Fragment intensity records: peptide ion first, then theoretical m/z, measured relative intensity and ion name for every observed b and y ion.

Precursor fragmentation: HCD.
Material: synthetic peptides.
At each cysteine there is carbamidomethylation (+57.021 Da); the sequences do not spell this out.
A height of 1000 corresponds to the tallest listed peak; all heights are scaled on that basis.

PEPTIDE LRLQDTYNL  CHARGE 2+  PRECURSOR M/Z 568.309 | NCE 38
MZ=132.102|INT=190 y1, MZ=246.145|INT=110 y2, MZ=270.192|INT=140 b2
MZ=364.208|INT=60 b6++, MZ=383.277|INT=70 b3, MZ=511.335|INT=220 b4
MZ=626.362|INT=1000 b5, MZ=727.410|INT=540 b6, MZ=890.473|INT=260 b7
MZ=1004.516|INT=200 b8

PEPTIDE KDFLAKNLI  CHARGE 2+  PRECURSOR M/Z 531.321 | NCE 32
MZ=132.102|INT=785 y1, MZ=244.129|INT=857 b2, MZ=245.186|INT=714 y2
MZ=391.198|INT=393 b3, MZ=409.232|INT=464 b7++, MZ=465.774|INT=643 b8++
MZ=487.324|INT=429 y4, MZ=504.282|INT=429 b4, MZ=558.361|INT=464 y5
MZ=575.319|INT=964 b5, MZ=671.445|INT=214 y6, MZ=703.414|INT=1000 b6
MZ=817.457|INT=464 b7, MZ=818.513|INT=500 y7, MZ=930.541|INT=286 b8
MZ=933.540|INT=571 y8

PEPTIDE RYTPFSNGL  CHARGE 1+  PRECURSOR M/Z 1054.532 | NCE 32
MZ=320.172|INT=300 b2, MZ=421.219|INT=420 b3, MZ=634.320|INT=1000 y6
MZ=665.341|INT=200 b5, MZ=735.367|INT=420 y7, MZ=752.373|INT=210 b6
MZ=866.416|INT=350 b7, MZ=923.437|INT=330 b8

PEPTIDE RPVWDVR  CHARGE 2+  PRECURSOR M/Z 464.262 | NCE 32
MZ=175.119|INT=120 y1, MZ=274.187|INT=1000 y2, MZ=353.230|INT=20 b3
MZ=386.211|INT=10 y6++, MZ=539.309|INT=20 b4, MZ=575.294|INT=20 y4
MZ=654.336|INT=690 b5, MZ=674.362|INT=20 y5, MZ=753.404|INT=20 b6
MZ=771.415|INT=100 y6

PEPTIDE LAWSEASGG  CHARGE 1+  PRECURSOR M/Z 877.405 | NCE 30
MZ=185.128|INT=470 b2, MZ=220.093|INT=550 y3, MZ=291.130|INT=550 y4
MZ=371.208|INT=1000 b3, MZ=420.173|INT=440 y5, MZ=458.240|INT=680 b4
MZ=507.205|INT=320 y6, MZ=587.282|INT=570 b5, MZ=658.320|INT=600 b6
MZ=693.284|INT=270 y7